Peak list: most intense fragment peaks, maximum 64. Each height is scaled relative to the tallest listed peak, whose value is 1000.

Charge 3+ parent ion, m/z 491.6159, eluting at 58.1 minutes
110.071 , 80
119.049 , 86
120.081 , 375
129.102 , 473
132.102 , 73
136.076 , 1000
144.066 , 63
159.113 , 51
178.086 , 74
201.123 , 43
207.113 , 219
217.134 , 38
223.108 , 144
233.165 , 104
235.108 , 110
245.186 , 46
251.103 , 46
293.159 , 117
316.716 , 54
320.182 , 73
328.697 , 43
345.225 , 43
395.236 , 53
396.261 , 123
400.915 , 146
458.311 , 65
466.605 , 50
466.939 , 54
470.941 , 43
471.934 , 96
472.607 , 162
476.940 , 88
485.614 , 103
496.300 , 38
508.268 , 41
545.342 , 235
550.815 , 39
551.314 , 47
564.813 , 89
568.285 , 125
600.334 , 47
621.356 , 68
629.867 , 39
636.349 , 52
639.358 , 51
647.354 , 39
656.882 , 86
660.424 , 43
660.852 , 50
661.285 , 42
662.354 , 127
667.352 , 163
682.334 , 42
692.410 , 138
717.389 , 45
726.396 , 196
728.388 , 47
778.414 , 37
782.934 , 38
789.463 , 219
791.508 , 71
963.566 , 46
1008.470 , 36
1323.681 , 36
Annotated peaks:
- 345.225: y3 +LRG
- 458.311: y4 +L
- 545.342: y5 +S
- 692.410: y6 +F
- 789.463: y7 +P
- 395.236: y7(2+)
- 400.915: y10(3+) +RRV
- 144.066: b1 +[+42.0106]-T
- 293.159: b4(2+) +ERR
- 508.268: b8(2+)
- 564.813: b9(2+) +L
- 621.356: b10(2+) +L
- 656.882: y11-NH3(2+)
- 568.285: b4-NH3
- 667.352: b5-NH3
- 485.614: parent-H2O(3+)
- 120.081: imm F
Sequence: [+42.0106]-TERRVPFSLLRG (0.99)
Modifications: acetylation on the N-terminus; Bond coverage: 9 of 11; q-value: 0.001; From protein: Heat shock protein beta-1 (HSPB1, P04792); Residues: 2-13; Protein's organism: Homo sapiens; Neutral mass: 1471.826 Da

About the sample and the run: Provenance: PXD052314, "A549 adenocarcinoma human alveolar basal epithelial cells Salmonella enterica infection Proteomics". The study's record names Escherichia coli and Homo sapiens. Sample details: strain: A549; material: cells. Protease: none. Tandem mass spectra were obtained on Orbitrap Exploris 480 by means of HCD fragmentation.